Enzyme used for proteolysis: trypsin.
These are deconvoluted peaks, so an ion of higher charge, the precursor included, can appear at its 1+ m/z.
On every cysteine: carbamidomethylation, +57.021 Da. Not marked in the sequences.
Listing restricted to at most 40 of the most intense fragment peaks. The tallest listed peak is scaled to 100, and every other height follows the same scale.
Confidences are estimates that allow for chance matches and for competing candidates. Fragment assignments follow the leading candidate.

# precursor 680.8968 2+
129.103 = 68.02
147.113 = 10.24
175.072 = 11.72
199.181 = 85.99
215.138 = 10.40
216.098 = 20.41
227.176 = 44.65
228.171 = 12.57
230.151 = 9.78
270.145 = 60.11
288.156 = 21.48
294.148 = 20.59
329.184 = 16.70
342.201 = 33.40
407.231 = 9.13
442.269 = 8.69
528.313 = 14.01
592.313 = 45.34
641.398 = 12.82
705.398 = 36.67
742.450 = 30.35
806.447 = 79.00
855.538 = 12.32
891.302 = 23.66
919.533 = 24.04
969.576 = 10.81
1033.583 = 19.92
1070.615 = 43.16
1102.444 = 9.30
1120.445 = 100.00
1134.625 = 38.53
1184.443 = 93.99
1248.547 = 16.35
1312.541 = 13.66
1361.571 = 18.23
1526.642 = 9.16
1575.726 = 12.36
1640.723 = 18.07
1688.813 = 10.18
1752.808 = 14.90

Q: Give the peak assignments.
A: 147.113: y1 +K; 407.231: y3 +M[Oxidation]I; 592.313: y5 +GQ; 705.398: y6 +L; 806.447: y7 +T; 919.533: y8 +L; 1033.583: y9 +N; 1134.625: y10 +T; 227.176: b2 +LI; 442.269: b4 +TN; 129.103: y1-H2O; 528.313: y5-CH4SO; 641.398: y6-CH4SO; 742.450: y7-CH4SO; 855.538: y8-CH4SO; 969.576: y9-CH4SO; 199.181: a2; 329.184: internal ITN

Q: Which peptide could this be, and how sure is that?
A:
* LITNLTLGQM[Oxidation]IK, secure, 98%